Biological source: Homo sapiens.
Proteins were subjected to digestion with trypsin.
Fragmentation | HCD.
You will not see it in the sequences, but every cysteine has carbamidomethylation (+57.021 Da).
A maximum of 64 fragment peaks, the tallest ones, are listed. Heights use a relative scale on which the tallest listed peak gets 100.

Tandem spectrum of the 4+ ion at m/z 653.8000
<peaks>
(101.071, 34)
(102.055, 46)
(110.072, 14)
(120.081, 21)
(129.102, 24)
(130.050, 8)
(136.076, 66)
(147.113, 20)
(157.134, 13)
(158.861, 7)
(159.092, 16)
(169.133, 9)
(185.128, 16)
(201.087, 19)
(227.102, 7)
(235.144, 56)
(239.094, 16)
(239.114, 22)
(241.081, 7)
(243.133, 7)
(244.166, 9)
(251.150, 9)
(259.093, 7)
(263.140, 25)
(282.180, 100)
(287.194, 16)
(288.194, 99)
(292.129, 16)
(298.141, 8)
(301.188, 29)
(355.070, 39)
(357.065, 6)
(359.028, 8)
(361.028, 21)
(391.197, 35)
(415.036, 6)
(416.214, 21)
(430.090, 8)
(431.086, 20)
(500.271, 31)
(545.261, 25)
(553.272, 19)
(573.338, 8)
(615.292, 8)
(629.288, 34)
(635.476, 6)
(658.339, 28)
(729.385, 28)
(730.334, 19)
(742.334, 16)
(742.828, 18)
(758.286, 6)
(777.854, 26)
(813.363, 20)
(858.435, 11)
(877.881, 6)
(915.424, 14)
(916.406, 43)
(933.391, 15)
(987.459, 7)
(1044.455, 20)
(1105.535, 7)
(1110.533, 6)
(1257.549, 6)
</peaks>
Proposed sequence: THTDSSEKELEPEAAEEALEN[+0.9840]GPK (prob. 99%)
Modified residues: deamidation on N21
Calculated mass: 2611.1773 Da
Precursor error: -2.5 ppm
Share of listed intensity explained: 35%
Bonds covered: 15 of 23
Residues whose order the peaks leave open: T1-H2, T3-E7, K8-L10, P12-E13
Peak assignments: 147.113 is y1 +K | 244.166 is y2 +P | 301.188 is y3 +G | 416.214 is y4 +N[+0.9840] | 545.261 is y5 +E | 658.339 is y6 +L | 729.385 is y7 +A | 858.435 is y8 +E | 987.459 is y9 +E | 742.828 is y14^2 | 239.114 is b2 +TH | 758.286 is b7 | 1257.549 is b11 | 629.288 is b11^2 | 742.334 is b13^2 +PE | 777.854 is b14^2 +A | 813.363 is b15^2 +A | 877.881 is b16^2 +E | 129.102 is y1-H2O | 933.391 is b17-H2O^2 | 298.141 is PEA internal | 500.271 is EKEL internal | 102.055 is immonium E | 110.072 is immonium H